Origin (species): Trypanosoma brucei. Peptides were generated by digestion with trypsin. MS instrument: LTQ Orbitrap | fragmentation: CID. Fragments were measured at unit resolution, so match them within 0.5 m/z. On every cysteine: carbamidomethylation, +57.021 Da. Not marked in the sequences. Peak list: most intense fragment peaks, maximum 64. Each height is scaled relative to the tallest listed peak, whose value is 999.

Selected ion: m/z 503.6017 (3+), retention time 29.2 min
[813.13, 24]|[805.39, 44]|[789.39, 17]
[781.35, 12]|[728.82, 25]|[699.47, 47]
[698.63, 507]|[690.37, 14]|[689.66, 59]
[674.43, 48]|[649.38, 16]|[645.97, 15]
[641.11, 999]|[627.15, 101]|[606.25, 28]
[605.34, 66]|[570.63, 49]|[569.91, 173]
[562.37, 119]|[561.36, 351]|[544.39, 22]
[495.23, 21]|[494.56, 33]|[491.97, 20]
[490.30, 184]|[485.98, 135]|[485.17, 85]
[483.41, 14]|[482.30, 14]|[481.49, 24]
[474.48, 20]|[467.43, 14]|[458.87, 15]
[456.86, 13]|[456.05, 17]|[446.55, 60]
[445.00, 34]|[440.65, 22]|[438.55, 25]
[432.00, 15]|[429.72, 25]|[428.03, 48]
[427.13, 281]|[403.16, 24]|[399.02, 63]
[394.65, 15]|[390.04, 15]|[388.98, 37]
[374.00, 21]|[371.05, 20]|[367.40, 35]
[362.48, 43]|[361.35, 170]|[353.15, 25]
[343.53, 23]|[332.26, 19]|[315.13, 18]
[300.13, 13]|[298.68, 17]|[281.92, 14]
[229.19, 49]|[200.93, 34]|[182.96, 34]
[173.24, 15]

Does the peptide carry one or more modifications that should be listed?
None.

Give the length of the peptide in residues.
Number of residues: 13.

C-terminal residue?
Lysine (K).

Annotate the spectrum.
{"229.19": "b2", "353.15": "b4-H2O", "367.40": "y6(2+)", "371.05": "b4", "569.91": "y9(2+)", "605.34": "y10(2+)", "641.11": "y11(2+)", "698.63": "y12(2+)"}

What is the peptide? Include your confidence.
LDAAIYESLEKEK - 99%

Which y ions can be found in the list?
y6, y9, y10, y11 and y12.

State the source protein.
RuvB-like helicase (Tb04.2L9.390, Q581V4), residues 175 to 187.

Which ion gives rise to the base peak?
m/z 641.11 corresponds to y11(2+), i.e. the last 11 residues (AAIYESLEKEK), charge 2+.

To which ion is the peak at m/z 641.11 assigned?
Ion y11(2+) is the peak at m/z 641.11: the last 11 residues (AAIYESLEKEK), charge 2+.